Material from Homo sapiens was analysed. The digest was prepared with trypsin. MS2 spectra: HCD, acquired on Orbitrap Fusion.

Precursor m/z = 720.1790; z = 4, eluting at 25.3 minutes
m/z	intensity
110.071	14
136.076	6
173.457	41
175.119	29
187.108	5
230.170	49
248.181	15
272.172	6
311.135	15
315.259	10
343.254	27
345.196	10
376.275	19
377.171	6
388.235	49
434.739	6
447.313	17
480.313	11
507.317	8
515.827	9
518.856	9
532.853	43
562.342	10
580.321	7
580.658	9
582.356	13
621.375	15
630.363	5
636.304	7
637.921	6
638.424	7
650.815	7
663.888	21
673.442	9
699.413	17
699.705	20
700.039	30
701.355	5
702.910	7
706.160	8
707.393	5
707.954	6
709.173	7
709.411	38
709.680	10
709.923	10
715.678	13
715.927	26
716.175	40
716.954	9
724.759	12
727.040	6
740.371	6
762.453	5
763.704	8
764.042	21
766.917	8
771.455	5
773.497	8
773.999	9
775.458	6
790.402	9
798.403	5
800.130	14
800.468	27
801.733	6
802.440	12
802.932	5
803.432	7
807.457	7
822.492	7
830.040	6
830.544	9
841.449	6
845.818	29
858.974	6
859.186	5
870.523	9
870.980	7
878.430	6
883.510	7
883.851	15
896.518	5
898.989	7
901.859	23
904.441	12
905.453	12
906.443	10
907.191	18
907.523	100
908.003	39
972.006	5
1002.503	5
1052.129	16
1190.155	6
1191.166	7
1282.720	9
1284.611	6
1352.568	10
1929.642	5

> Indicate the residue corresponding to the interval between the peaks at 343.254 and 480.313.
A difference of 137.059 is observed; it matches histidine (H), residue mass 137.059.

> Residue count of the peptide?
20 residues.

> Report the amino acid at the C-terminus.
Arginine (R)

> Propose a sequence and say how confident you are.
(+229.16)-LHGGLK(+229.16)PLASLLNNTDNK(+229.16)ER [0.99]

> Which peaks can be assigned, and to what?
110.071 (imm. H), 175.119 (y1), 230.170 (cleaved tag), 315.259 (a1), 343.254 (b1), 388.235 (y4^2), 480.313 (b2), 532.853 (b6^2), 637.921 (b8^2), 638.424 (b8^2 isotope), 673.442 (b9^2), 707.954 (b10-H2O^2), 715.678 (precursor-H2O^4), 715.927 (precursor-NH3^4), 716.175 (precursor-NH3^4 isotope), 716.954 (b10^2), 766.917 (y11^2), 773.497 (b11^2), 773.999 (b11^2 isotope), 775.458 (y4), 800.130 (y18^3), 800.468 (y18^3 isotope), 802.440 (y12^2), 830.040 (b12^2), 830.544 (b12^2 isotope), 845.818 (y19^3), 858.974 (y13^2), 898.989 (y14-NH3^2), 901.859 (b19^3), 1052.129 (b16^2)

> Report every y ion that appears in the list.
y1, y4, y11, y12, y13, y18 and y19.

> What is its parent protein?
Outer dynein arm-docking complex subunit 2 (ODAD2, Q5T2S8), residues 712 to 731.